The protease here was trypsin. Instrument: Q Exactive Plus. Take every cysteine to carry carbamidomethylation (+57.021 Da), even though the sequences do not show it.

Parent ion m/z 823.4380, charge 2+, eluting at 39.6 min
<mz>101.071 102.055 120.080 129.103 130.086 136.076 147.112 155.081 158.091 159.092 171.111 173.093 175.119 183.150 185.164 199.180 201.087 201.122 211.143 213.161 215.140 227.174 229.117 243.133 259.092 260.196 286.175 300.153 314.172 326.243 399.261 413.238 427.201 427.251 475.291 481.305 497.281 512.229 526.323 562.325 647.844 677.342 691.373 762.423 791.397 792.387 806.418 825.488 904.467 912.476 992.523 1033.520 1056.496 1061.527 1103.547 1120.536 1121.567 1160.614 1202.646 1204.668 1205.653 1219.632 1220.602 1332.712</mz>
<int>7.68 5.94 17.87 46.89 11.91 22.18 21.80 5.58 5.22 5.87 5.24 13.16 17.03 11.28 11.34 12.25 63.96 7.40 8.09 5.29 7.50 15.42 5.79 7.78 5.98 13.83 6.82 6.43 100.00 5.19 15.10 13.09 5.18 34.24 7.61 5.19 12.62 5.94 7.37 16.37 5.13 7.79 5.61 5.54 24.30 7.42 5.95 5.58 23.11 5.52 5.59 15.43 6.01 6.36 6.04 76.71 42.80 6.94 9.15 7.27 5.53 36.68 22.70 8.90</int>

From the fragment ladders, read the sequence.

The precursor has m/z 823.4380 and charge 2+, which gives a neutral mass of 1644.861 Da.

y ions: C-terminus first, starting mass water plus a proton (19.018):
y1 147.112: +128.094 = K
y2 260.196: +113.084 = L/I
y4 475.291: +215.095 = possibly N + T, or Q + S (order not shown)
y5 562.325: +87.034 = S
y6 677.342: +115.017 = D
y7 791.397: +114.055 = N
y8 904.467: +113.070 = L/I
y9 1033.520: +129.053 = E
y10 1120.536: +87.016 = S
Delta (MH+ - last y): 525.33 = a gap, not read here

b series, N-terminal residue first, counted from a proton (1.007):
b2 201.087: +200.080 = possibly A + E (order not shown)
b3 314.172: +113.085 = L/I
b4 427.251: +113.079 = L/I
b5 526.323: +99.072 = V

Putting the steps together: (200.080 Da)LLVSELNDS(215.095 Da)LK. This is not a full sequence. L stands for leucine or isoleucine, which have the same mass.

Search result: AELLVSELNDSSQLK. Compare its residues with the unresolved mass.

The gap of 200.080 is AE, calculated 200.080.
The gap of 215.095 is SQ, calculated 215.091.
Total: 1644.857 Da calculated, 1644.861 Da from the precursor.

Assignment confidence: 99%
Labelled peaks:
147.112,y1
260.196,y2
475.291,y4
562.325,y5
677.342,y6
791.397,y7
904.467,y8
1033.520,y9
1120.536,y10
1219.632,y11
1332.712,y12
201.087,b2
314.172,b3
427.251,b4
526.323,b5
129.103,y1-H2O
130.086,y1-NH3
173.093,a2
286.175,a3
399.261,a4
185.164,internal LV-CO
199.180,internal LL-CO
213.161,internal LV
215.140,internal EL-CO
227.174,internal LL
243.133,internal EL
326.243,internal LLV
101.071,imm Q
102.055,imm E